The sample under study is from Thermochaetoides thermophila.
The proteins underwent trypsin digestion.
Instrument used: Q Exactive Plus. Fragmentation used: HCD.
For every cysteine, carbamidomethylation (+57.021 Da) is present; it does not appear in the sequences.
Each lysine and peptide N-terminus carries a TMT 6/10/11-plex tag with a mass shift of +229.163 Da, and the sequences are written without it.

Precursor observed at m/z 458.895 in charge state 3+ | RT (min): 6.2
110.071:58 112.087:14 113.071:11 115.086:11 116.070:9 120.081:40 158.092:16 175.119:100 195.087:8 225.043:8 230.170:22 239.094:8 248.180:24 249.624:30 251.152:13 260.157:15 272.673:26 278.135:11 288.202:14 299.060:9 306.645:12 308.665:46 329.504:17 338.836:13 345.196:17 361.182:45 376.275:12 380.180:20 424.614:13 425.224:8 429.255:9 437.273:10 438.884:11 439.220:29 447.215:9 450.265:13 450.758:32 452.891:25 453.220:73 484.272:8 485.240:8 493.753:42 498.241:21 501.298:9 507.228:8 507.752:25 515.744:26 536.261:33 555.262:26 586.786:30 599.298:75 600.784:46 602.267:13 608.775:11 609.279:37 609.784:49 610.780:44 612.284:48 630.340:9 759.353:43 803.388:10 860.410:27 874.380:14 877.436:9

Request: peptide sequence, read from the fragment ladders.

Precursor neutral mass is 1373.663 Da (m/z 458.895, charge state 3+).

y ions read from the C-terminal end; the starting point is water plus a proton (19.018):
y1 175.119: +156.101 = R
y? 361.182: +186.063 = perhaps W, or A + D, or E + G (order unknown)
y? 498.241: +137.059 = H
y? 555.262: +57.021 = G
y? 612.284: +57.022 = G
y? 759.353: +147.069 = F
y? 874.380: +115.027 = D
Gap between the last y ion and the whole peptide (MH+): 500.29 = perhaps D + R, after taking off the terminal +229.16 (order unknown)

From the N-terminus, the b series, with one proton (1.007) as its origin:
b1 345.196: +344.189 = D with the terminal +229.16
b2 501.298: +156.102 = R
b? 877.436: +376.138 = a gap that this step does not resolve

These singly charged ions give only part of the sequence: DRDFGGH<gap 186.063>R.

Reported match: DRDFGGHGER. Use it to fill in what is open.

The gap of 186.063 is GE, calculated 186.064.
The whole peptide comes to 1373.664 Da, against 1373.663 measured.

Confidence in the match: 0.99
Peaks accounted for: 175.119 [y1] | 599.298 [b3-NH3] | 453.220 [precursor-NH3+++] | 110.071 [immonium H] | 612.284 [y6] | 308.665 [b3++] | 600.784 [b9++] | 361.182 [y3] | 759.353 [y7] | 120.081 [immonium F] | 536.261 [b8++] | 249.624 [y4++] | 439.220 [b6++] | 860.410 [b6-NH3] | 555.262 [y5] | 515.744 [y9++] | 452.891 [precursor-H2O+++] | 507.752 [b7++] | 230.170 [cleaved tag] | 498.241 [y4] | 380.180 [y7++] | 345.196 [b1] | 158.092 [y1-NH3] | 874.380 [y8] | 112.087 [immonium R-NH3] | 251.152 [b2++] | 306.645 [y6++] | 278.135 [y5++] | 803.388 [b5-NH3] | 501.298 [b2] | 877.436 [b6] | 484.272 [b2-NH3] | 507.228 [y9-NH3++] | 195.087 [int GH]